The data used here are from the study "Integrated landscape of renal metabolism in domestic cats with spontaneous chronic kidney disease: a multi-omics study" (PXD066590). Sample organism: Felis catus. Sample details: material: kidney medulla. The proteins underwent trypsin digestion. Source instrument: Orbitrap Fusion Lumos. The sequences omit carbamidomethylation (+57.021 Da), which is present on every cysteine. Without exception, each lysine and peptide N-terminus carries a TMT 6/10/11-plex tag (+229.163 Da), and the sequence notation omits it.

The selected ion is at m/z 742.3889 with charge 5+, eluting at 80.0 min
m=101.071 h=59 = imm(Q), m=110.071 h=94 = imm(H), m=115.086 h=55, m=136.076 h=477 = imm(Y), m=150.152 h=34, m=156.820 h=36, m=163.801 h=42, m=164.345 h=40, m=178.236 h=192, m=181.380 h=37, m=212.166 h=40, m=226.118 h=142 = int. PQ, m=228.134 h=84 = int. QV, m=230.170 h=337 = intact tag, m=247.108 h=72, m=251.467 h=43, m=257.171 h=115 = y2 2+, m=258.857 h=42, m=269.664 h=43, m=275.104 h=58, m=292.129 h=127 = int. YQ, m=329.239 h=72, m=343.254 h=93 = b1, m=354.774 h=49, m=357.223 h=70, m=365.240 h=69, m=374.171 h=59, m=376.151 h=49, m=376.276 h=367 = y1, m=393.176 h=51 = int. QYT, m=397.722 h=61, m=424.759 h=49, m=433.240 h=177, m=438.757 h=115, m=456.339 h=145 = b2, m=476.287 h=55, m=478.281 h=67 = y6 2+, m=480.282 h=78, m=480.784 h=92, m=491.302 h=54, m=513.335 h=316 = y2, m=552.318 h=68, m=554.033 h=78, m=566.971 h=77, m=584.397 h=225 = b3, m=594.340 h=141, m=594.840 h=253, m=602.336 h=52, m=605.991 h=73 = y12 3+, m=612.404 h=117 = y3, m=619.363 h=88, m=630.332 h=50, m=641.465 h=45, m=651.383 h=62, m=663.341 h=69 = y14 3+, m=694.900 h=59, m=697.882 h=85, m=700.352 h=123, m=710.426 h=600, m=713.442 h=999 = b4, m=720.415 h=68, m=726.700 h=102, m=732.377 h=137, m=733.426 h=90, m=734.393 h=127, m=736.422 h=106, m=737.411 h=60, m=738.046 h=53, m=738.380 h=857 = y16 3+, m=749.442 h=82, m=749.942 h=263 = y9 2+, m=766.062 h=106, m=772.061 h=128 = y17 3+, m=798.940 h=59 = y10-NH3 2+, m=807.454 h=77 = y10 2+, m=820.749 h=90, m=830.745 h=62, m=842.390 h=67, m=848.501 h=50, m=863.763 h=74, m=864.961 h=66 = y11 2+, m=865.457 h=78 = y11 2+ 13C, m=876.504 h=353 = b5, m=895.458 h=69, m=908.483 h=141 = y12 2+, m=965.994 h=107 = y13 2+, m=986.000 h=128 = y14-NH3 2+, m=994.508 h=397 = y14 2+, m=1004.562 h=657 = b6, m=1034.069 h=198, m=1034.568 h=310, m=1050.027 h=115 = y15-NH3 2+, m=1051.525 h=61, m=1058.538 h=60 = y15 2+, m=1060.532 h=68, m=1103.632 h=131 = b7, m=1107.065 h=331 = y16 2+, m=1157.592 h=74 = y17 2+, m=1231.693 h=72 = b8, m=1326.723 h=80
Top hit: ILQEYQVQYTPQGDSDN(+0.98)GKENQTVHK - 90%
Formula: C153[13C]12H258N39[15N]3O54; Precursor mass error: +0.9 ppm; Intensity explained: 59%; Neutral mass: 3706.908 Da; Order taken from the database: G18-E20, N21-T23